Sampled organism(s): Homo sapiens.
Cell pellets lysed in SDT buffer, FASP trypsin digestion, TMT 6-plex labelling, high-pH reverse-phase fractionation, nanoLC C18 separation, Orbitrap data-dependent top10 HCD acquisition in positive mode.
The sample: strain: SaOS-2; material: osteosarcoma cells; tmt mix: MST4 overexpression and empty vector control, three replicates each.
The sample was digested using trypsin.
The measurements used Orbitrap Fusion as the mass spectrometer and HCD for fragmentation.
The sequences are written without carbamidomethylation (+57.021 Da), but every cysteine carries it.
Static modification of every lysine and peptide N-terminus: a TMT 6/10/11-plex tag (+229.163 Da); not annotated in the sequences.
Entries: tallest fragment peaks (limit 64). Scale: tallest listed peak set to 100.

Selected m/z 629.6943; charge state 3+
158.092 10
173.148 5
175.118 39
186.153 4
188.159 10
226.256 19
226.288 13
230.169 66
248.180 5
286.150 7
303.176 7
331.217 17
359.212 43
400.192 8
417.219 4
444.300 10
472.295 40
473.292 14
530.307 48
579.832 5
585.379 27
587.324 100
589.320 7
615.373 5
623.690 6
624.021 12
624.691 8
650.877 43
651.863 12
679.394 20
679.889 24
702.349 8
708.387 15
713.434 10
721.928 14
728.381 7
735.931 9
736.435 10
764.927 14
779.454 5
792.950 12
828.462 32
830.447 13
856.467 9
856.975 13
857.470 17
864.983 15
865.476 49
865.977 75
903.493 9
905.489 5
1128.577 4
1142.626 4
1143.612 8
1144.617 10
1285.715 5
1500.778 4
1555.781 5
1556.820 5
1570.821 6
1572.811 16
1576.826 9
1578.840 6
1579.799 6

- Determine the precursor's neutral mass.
  Using (m/z − 1.00728) × 3, the mass is 1886.061 Da.

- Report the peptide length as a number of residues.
  Residue count: 12.

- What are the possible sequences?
  1. EILQDKDGLNQR | very strong

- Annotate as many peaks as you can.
  587.324 y5+; 230.169 intact tag; 530.307 y4+; 650.877 b7++; 359.212 b1+; 472.295 b2+; 175.118 y1+; 828.462 b5+; 585.379 b3+; 679.889 b8++ M+1; 679.394 b8++; 857.470 b11++ M+1; 331.217 a1+; 708.387 y10++; 764.927 y11++; 473.292 int. DK; 856.975 b11++; 792.950 b10++; 624.021 p-NH3+++; 713.434 b4+; 736.435 b9++ M+1; 158.092 y1-NH3+; 444.300 a2+; 735.931 b9++; 702.349 y6+; 400.192 y3-NH3+; 286.150 y2-NH3+; 303.176 y2+; 623.690 p-H2O+++; 417.219 y3+

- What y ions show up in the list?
  y1, y2, y3, y4, y5, y6, y10 and y11.

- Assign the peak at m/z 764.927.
  m/z 764.927 is y11++: the last 11 residues (ILQDKDGLNQR), charge 2+.